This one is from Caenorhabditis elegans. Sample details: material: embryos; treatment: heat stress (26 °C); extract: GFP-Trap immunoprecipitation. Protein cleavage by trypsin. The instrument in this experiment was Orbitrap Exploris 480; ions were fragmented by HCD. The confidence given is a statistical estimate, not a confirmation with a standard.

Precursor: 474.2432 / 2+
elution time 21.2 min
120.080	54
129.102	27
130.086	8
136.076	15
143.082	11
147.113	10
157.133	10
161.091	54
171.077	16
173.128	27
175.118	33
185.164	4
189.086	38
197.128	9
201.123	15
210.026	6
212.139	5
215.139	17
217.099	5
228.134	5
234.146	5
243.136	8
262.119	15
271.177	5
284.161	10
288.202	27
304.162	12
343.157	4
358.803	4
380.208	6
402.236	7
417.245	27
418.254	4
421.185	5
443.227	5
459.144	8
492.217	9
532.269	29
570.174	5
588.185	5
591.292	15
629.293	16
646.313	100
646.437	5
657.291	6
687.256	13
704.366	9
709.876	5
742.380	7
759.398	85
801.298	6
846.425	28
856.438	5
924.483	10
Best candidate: TSLNDIER
ID confidence: very strong, 99%
Runners-up: none
Modified residues: none; Precursor error: -0.1 ppm; Explained intensity: 58%; Bond coverage: 7 of 7; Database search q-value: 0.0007; Protein's organism: Caenorhabditis elegans; Order taken from the database: none
Interpreted peaks:
- a2, 161.09
- b2-H2O, 171.08
- int SL-CO, 173.13
- y1, 175.12
- b2, 189.09
- int SL, 201.12
- int LN, 228.13
- b3-H2O, 284.16
- y2, 304.16
- int LND, 343.16
- y6²⁺, 380.21
- y3, 417.25
- y4, 532.27
- y5-NH3, 629.29
- y5, 646.31
- y6-NH3, 742.38
- y6, 759.40
- y7, 846.43